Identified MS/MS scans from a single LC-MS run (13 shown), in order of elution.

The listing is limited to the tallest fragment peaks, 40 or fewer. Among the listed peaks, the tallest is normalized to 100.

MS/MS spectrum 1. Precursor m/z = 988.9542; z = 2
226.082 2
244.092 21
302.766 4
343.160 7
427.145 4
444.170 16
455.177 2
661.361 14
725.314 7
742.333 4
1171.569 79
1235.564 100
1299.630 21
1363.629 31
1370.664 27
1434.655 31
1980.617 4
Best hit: AENEVAGAPTGGM[Oxidation]DQSASLR
Probability correct: 0.90
Close rivals: none
Mods: oxidation on M13; Monoisotopic mass: 1975.8905 Da; Matched intensity: 97%; Bonds covered: 5 of 19; Observed mass: 1975.894 Da
Explained peaks: 661.36 = y_6+, 1235.56 = y_12+, 1363.63 = y_14+, 1434.66 = y_15+, 444.17 = b_4+, 742.33 = b_8+, 1171.57 = y_12-CH4SO+, 1299.63 = y_14-CH4SO+, 1370.66 = y_15-CH4SO+, 427.15 = b_4-NH3+, 725.31 = b_8-NH3+, 226.08 = internal EN-H2O, 244.09 = internal EN, 343.16 = internal NEV

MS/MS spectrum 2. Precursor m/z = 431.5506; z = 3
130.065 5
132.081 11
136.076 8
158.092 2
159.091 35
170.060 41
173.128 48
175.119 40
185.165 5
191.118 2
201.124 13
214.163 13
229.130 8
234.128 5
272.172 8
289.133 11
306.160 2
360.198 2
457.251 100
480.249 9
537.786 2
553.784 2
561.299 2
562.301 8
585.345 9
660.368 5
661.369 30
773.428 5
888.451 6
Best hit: WFADSTKPGQR
Probability correct: 0.99
Close rivals: none
Mods: none; Monoisotopic mass: 1291.6309 Da; Matched intensity: 50%; Bonds covered: 8 of 10; Observed mass: 1291.630 Da
Explained peaks: 175.12 = y_1+, 360.20 = y_3+, 457.25 = y_4+, 229.13 = y_4++, 585.35 = y_5+, 773.43 = y_7+, 888.45 = y_8+, 480.25 = y_9++, 553.78 = y_10++, 158.09 = y_1-NH3+, 306.16 = a_2+, 159.09 = W immonium

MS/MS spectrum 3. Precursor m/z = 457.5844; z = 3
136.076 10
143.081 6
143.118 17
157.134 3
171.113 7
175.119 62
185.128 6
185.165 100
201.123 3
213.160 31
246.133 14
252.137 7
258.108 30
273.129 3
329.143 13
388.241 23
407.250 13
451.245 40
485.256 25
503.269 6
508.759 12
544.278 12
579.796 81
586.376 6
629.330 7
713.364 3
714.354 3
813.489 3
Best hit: LVAADAVEVDGRR
Probability correct: 0.99
Close rivals: none
Mods: none; Monoisotopic mass: 1369.7314 Da; Matched intensity: 89%; Bonds covered: 8 of 12; Observed mass: 1369.731 Da
Explained peaks: 175.12 = y_1+, 388.24 = y_3+, 503.27 = y_4+, 252.14 = y_4++, 451.25 = y_8++, 508.76 = y_9++, 544.28 = y_10++, 579.80 = y_11++, 629.33 = y_12++, 213.16 = b_2+, 485.26 = y_4-H2O+, 713.36 = y_6-H2O+, 714.35 = y_6-NH3+, 185.17 = a_2+, 143.08 = internal AA, 143.12 = internal VA-CO, 171.11 = internal VA, 258.11 = internal AAD, 329.14 = internal AADA

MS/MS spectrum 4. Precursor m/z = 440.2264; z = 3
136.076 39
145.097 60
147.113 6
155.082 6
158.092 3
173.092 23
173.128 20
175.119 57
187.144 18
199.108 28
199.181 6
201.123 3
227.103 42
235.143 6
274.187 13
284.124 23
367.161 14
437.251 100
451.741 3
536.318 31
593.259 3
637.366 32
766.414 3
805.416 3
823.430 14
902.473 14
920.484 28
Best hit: TAPEPGETVYVR
Probability correct: 0.99
Close rivals: none
Mods: none; Monoisotopic mass: 1317.6565 Da; Matched intensity: 91%; Bonds covered: 9 of 11; Observed mass: 1317.657 Da
Explained peaks: 175.12 = y_1+, 274.19 = y_2+, 437.25 = y_3+, 536.32 = y_4+, 637.37 = y_5+, 766.41 = y_6+, 823.43 = y_7+, 920.48 = y_8+, 173.09 = b_2+, 158.09 = y_1-NH3+, 805.42 = y_7-H2O+, 902.47 = y_8-H2O+, 451.74 = y_8-H2O++, 155.08 = b_2-H2O+, 145.10 = a_2+, 173.13 = internal TV-CO, 199.11 = internal PE-CO, 201.12 = internal TV, 227.10 = internal PE, 284.12 = internal EPG, 136.08 = Y immonium

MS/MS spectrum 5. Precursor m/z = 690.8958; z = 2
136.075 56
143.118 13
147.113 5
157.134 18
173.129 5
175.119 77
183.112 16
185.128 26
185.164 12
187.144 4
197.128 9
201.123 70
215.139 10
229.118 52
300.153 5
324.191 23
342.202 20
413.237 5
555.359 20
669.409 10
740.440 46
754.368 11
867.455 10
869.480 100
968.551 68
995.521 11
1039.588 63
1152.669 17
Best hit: EVLAVEANPAIVR
Probability correct: 0.99
Close rivals: none
Mods: none; Monoisotopic mass: 1379.7773 Da; Matched intensity: 79%; Bonds covered: 8 of 12; Observed mass: 1379.777 Da
Explained peaks: 175.12 = y_1+, 555.36 = y_5+, 669.41 = y_6+, 740.44 = y_7+, 869.48 = y_8+, 968.55 = y_9+, 1039.59 = y_10+, 1152.67 = y_11+, 229.12 = b_2+, 342.20 = b_3+, 413.24 = b_4+, 324.19 = b_3-H2O+, 201.12 = a_2+, 157.13 = internal LA-CO, 185.13 = internal LA, 300.15 = internal AVE

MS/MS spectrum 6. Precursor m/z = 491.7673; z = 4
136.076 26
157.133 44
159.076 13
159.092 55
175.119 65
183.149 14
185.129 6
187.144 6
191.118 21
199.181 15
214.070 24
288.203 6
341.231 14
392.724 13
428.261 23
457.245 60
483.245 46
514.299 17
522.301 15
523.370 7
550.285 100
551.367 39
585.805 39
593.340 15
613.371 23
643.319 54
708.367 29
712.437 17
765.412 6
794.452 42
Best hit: ALRPIQDAWEEAGRVPR
Probability correct: 0.99
Close rivals: none
Mods: none; Monoisotopic mass: 1963.0388 Da; Matched intensity: 63%; Bonds covered: 9 of 16; Observed mass: 1963.040 Da
Explained peaks: 175.12 = y_1+, 392.72 = y_7++, 457.25 = y_8++, 550.29 = y_9++, 585.81 = y_10++, 643.32 = y_11++, 185.13 = b_2+, 341.23 = b_3+, 551.37 = b_5+, 794.45 = b_7+, 157.13 = a_2+, 523.37 = a_5+, 159.09 = W immonium

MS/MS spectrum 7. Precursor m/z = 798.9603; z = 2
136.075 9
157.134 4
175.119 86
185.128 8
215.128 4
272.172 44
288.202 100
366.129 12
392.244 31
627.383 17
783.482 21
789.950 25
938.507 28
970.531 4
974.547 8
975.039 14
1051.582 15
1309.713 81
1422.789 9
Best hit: IASGSLLGDRPIELR
Probability correct: 0.90
Close rivals: none
Mods: none; Monoisotopic mass: 1595.8995 Da; Matched intensity: 76%; Bonds covered: 5 of 14; Observed mass: 1595.906 Da
Explained peaks: 175.12 = y_1+, 288.20 = y_2+, 627.38 = y_5+, 783.48 = y_6+, 185.13 = b_2+, 970.53 = b_10+, 1309.71 = b_13+, 1422.79 = b_14+, 938.51 = y_8-NH3+, 1051.58 = y_9-NH3+, 157.13 = a_2+, 789.95 = precursor-H2O++

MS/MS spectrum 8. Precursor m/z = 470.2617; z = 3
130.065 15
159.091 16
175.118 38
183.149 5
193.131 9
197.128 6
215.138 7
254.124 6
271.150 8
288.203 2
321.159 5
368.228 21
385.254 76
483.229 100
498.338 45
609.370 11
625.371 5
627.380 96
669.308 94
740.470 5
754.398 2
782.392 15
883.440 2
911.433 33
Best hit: NRPDWIEIPLR
Probability correct: 0.99
Close rivals: none
Mods: none; Monoisotopic mass: 1407.7623 Da; Matched intensity: 93%; Bonds covered: 8 of 10; Observed mass: 1407.763 Da
Explained peaks: 175.12 = y_1+, 288.20 = y_2+, 385.25 = y_3+, 193.13 = y_3++, 498.34 = y_4+, 627.38 = y_5+, 740.47 = y_6+, 271.15 = b_2+, 483.23 = b_4+, 669.31 = b_5+, 782.39 = b_6+, 911.43 = b_7+, 368.23 = y_3-NH3+, 609.37 = y_5-H2O+, 254.12 = b_2-NH3+, 754.40 = a_6+, 883.44 = a_7+, 159.09 = W immonium

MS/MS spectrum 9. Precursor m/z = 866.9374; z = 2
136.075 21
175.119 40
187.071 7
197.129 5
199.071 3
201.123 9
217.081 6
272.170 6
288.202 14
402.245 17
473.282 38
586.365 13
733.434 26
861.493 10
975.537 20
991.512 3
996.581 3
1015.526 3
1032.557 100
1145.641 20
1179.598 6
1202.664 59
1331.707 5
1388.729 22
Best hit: GASEGEGLGNQFLANIR
Probability correct: 0.99
Close rivals: none
Mods: none; Monoisotopic mass: 1731.8540 Da; Matched intensity: 88%; Bonds covered: 13 of 16; Observed mass: 1731.860 Da
Explained peaks: 175.12 = y_1+, 288.20 = y_2+, 402.25 = y_3+, 473.28 = y_4+, 586.37 = y_5+, 733.43 = y_6+, 861.49 = y_7+, 975.54 = y_8+, 1032.56 = y_9+, 1145.64 = y_10+, 1202.66 = y_11+, 1331.71 = y_12+, 1388.73 = y_13+, 1015.53 = y_9-NH3+, 187.07 = internal EG, 199.07 = internal SE-H2O, 217.08 = internal SE

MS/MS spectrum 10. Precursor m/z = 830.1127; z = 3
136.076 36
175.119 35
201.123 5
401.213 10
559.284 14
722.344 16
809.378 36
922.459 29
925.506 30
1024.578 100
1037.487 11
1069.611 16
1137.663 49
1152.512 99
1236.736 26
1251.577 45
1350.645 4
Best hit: LLLQRGDEVIVVDDLSYGTPER picked at isotope +1
Probability correct: 0.90
Close rivals: none
Mods: none; Monoisotopic mass: 2486.3017 Da; Matched intensity: 97%; Bonds covered: 12 of 21; Observed mass: 2487.316 Da (M+1 peak)
Explained peaks: 175.12 = y_1+, 401.21 = y_3+, 559.28 = y_5+, 722.34 = y_6+, 809.38 = y_7+, 922.46 = y_8+, 1037.49 = y_9+, 1152.51 = y_10+, 1251.58 = y_11+, 1350.65 = y_12+, 925.51 = b_8+, 1024.58 = b_9+, 1137.66 = b_10+, 1236.74 = b_11+, 201.12 = internal LS, 136.08 = Y immonium

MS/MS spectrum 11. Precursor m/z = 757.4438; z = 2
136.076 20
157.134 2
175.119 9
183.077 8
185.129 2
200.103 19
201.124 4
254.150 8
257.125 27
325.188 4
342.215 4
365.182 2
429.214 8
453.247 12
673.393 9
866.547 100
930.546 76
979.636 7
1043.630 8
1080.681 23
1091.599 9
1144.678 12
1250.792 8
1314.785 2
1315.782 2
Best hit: AQGLTIPILM[Oxidation]LTAR
Probability correct: 0.90
Close rivals: none
Mods: oxidation on M10; Monoisotopic mass: 1512.8698 Da; Matched intensity: 81%; Bonds covered: 6 of 13; Observed mass: 1512.873 Da
Explained peaks: 175.12 = y_1+, 930.55 = y_8+, 1043.63 = y_9+, 1144.68 = y_10+, 1314.79 = y_12+, 200.10 = b_2+, 257.13 = b_3+, 866.55 = y_8-CH4SO+, 979.64 = y_9-CH4SO+, 1080.68 = y_10-CH4SO+, 1250.79 = y_12-CH4SO+, 183.08 = b_2-NH3+, 453.25 = b_5-H2O+, 1315.78 = y_12+ 13C

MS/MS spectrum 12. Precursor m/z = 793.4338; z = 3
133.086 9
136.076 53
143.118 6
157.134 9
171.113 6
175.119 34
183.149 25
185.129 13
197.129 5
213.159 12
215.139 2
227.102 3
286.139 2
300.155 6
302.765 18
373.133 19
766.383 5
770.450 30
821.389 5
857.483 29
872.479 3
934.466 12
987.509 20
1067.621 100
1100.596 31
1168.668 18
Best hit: IAAM[Oxidation]GFDVLYLTPISPIGLTNR
Probability correct: 0.90
Close rivals: none
Mods: oxidation on M4; Monoisotopic mass: 2377.2716 Da; Matched intensity: 70%; Bonds covered: 8 of 21; Observed mass: 2377.280 Da
Explained peaks: 175.12 = y_1+, 770.45 = y_7+, 857.48 = y_8+, 1067.62 = y_10+, 1168.67 = y_11+, 185.13 = b_2+, 821.39 = b_8+, 934.47 = b_9+, 157.13 = a_2+, 143.12 = internal IG-CO, 171.11 = internal IG, 197.13 = internal LT-H2O, 213.16 = internal VL, 215.14 = internal LT, 136.08 = Y immonium

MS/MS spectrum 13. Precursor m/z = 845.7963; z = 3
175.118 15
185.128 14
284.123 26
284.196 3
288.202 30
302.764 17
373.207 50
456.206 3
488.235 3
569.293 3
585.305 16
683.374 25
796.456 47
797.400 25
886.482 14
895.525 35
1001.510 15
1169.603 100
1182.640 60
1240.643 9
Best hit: LPEPFVLVATDLAPADTALLDPEK
Probability correct: 0.90
Close rivals: none
Mods: none; Monoisotopic mass: 2534.3520 Da; Matched intensity: 83%; Bonds covered: 10 of 23; Observed mass: 2534.367 Da
Explained peaks: 373.21 = y_3+, 488.24 = y_4+, 886.48 = y_8+, 1001.51 = y_9+, 1169.60 = y_11+, 585.31 = y_11++, 1240.64 = y_12+, 683.37 = b_6+, 796.46 = b_7+, 895.53 = b_8+, 1182.64 = b_11+, 185.13 = internal LA, 284.12 = internal PAD, 284.20 = internal LVA, 456.21 = internal PADTA, 569.29 = internal PADTAL

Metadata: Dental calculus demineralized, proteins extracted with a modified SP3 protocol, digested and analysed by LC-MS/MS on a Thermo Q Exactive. Experimental condition: organism: Homo sapiens (ancient); material: dental calculus; extract: demineralized, SP3 protein extraction. Digested with trypsin. Acquisition instrument: Q Exactive.